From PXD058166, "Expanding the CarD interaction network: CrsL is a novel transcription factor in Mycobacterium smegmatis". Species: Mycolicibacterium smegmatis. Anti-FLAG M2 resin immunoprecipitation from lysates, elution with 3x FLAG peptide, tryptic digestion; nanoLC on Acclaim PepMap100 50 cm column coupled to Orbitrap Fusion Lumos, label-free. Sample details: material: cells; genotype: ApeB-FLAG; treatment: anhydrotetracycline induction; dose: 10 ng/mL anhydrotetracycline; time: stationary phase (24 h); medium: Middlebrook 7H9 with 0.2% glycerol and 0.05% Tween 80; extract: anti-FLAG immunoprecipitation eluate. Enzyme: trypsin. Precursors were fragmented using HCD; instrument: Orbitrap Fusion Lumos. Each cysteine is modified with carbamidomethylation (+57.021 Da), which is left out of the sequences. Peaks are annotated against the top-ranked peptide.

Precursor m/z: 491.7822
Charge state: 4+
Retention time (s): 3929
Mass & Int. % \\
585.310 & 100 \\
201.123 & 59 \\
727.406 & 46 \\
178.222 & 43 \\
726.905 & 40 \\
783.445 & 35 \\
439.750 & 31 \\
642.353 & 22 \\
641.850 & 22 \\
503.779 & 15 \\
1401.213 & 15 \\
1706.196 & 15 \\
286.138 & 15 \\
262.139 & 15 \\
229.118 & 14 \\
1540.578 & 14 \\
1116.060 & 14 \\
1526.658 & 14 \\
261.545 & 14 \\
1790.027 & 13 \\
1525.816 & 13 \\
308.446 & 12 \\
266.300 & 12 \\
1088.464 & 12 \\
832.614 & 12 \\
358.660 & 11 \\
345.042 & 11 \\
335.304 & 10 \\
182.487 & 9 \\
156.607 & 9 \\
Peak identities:
| m/z | ion |
|---|---|
| 439.750 | y7++ |
| 503.779 | y8++ +Q |
| 585.310 | y9++ +Y |
| 641.850 | y10++ +L |
| 726.905 | y12++ +GL |
| 783.445 | y13++ +L |
| 229.118 | b2+ +DL |
| 286.138 | b3+ +G |
| 201.123 | a2+ |
| 642.353 | y10++ iso1 |
| 727.406 | y12++ iso1 |
Likeliest peptide: DLGILGLLYQLPEHARR - confident
Modifications: none | Chemical formula: C89H146N26O24 | Monoisotopic mass: 1963.1003 Da | Precursor mass error: -0.3 ppm | Explained intensity: 60% | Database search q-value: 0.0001 | Neutral mass: 1963.100 Da | Stretches of unproven order: D1-L2, G6-L7, L11-R17